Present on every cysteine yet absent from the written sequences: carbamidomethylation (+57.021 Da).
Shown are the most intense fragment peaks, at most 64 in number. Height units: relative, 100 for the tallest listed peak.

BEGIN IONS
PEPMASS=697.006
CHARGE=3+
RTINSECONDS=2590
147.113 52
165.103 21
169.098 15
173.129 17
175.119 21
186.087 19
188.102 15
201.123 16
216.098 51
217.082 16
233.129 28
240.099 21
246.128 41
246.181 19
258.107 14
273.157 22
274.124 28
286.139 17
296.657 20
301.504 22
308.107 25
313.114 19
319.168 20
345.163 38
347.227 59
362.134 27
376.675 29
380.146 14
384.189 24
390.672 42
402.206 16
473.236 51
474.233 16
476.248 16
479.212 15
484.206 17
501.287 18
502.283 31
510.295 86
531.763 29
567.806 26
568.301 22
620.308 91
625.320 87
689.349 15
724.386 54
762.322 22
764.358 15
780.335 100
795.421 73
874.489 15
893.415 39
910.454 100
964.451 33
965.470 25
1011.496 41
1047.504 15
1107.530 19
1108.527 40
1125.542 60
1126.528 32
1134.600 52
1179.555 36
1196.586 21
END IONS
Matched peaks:
- y1+, 147.113
- y2+, 246.181
- y3+, 347.227
- y4+, 510.295
- y5+, 625.320
- y6+, 724.386
- y7+, 795.421
- y8+, 910.454
- y9+, 1011.496
- y10+, 1125.542
- y11+, 1196.586
- b3+, 273.157
- b4+, 402.206
- b5+, 473.236
- b6+, 620.308
- b7+, 780.335
- b7++, 390.672
- b8+, 893.415
- b9+, 964.451
- b11+, 1179.555
- y10-H2O+, 1107.530
- y10-NH3+, 1108.527
- b4-H2O+, 384.189
- b7-H2O+, 762.322
- TV-CO internal, 173.129
- AN internal, 186.087
- NT-CO internal, 188.102
- TV internal, 201.123
- NT internal, 216.098
- TD internal, 217.082
- CL-CO internal, 246.128
- CL internal, 274.124
- DAV internal, 286.139
- FC internal, 308.107
- DYT-H2O internal, 362.134
- DYT internal, 380.146
- KEAF internal, 476.248
- VDYT internal, 479.212
Proposed peptide: SGKEAFCLANTDAVDYTVK
Confidence: confident
PTMs: only the fixed ones
Formula: C90H141N23O32S
Calculated mass: 2087.9834 Da
Matched intensity: 72%
Bonds covered: 16 of 18
Protein: Lysyl oxidase family protein (OGH68_17655, A0ABY6IB94)
Protein's organism: Streptomyces peucetius
Precursor neutral mass: 2087.996 Da
Residues the ladder does not order: S1-K3

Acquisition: The sample originates from Streptomyces peucetius subsp. caesius. Enzyme used for proteolysis: trypsin. Run on Q Exactive HF, fragmented with HCD.